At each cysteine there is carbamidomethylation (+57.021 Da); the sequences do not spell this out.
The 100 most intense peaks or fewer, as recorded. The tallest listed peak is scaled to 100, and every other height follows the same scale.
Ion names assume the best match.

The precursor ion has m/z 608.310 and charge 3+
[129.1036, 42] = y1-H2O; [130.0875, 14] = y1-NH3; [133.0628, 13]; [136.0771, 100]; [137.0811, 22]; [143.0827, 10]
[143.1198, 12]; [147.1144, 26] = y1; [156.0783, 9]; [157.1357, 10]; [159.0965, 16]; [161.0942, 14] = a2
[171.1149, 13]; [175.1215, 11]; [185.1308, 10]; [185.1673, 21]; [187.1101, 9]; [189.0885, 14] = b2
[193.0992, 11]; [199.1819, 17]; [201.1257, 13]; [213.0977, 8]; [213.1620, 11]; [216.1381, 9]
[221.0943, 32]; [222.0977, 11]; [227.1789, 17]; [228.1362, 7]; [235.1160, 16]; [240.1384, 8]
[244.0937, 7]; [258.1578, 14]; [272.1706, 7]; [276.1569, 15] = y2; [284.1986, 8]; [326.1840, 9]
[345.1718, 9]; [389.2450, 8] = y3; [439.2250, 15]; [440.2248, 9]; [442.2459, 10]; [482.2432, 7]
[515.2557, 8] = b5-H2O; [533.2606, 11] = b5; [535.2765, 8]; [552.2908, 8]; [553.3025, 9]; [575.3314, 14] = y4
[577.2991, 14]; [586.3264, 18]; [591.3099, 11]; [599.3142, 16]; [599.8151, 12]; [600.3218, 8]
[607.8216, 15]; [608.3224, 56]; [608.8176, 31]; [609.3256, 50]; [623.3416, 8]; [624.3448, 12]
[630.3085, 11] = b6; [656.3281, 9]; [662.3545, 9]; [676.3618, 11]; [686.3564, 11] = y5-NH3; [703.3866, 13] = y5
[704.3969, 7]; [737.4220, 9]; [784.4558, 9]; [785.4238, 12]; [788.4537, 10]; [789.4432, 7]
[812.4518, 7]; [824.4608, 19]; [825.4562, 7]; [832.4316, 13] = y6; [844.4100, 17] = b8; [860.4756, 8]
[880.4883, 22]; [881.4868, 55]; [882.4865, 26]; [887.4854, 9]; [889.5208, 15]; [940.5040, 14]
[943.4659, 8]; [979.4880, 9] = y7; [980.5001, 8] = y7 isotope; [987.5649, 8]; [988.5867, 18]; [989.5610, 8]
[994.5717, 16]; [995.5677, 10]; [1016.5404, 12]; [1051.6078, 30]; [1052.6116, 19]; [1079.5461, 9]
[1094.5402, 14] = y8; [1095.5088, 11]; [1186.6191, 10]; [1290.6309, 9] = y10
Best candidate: STSKEPVDFEQWIEK [99%]
PTMs: none; Intensity explained: 18%; Bond coverage: 11 of 14; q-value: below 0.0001

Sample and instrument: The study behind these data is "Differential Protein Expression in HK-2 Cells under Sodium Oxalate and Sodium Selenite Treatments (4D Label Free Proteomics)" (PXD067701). The biological material was derived from Homo sapiens. The sample: strain: HK-2; material: cells. Peptides were generated by digestion with trypsin. Instrument: Q Exactive; fragmentation: HCD.